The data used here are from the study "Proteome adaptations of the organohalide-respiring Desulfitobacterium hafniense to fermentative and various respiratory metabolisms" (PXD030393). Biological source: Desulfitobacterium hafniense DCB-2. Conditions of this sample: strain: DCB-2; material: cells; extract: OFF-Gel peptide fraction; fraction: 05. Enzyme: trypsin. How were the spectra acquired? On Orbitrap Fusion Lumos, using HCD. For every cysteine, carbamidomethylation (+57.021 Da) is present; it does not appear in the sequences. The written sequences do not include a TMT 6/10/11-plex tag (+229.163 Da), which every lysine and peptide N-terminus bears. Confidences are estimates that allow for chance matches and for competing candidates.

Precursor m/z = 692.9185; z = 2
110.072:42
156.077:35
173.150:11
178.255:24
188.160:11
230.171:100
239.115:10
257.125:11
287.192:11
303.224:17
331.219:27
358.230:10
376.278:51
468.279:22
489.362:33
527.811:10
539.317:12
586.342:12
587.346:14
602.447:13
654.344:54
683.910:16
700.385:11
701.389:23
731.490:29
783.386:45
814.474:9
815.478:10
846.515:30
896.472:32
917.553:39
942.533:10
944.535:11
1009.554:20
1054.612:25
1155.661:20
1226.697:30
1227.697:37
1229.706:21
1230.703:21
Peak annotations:
y1 +K: 376.278
y2 +L: 489.362
y3 +I: 602.447
y4 +E: 731.490
y5 +D: 846.515
y6 +A: 917.553
y7 +H: 1054.612
y7++: 527.811
b1 +T: 331.219
b2 +H: 468.279
b3 +A: 539.317
b4 +D: 654.344
b5 +E: 783.386
b6 +I: 896.472
b7 +L: 1009.554
a1: 303.224
precursor-H2O++: 683.910
immonium H: 110.072
tag ion: 230.171
Best hit: THADEILK 99%
Mods: only the fixed ones | Mass error: +7.0 ppm | Explained intensity: 64% | Bond coverage: 7 of 7 | Protein's organism: Desulfitobacterium hafniense | Measured neutral mass: 1383.822 Da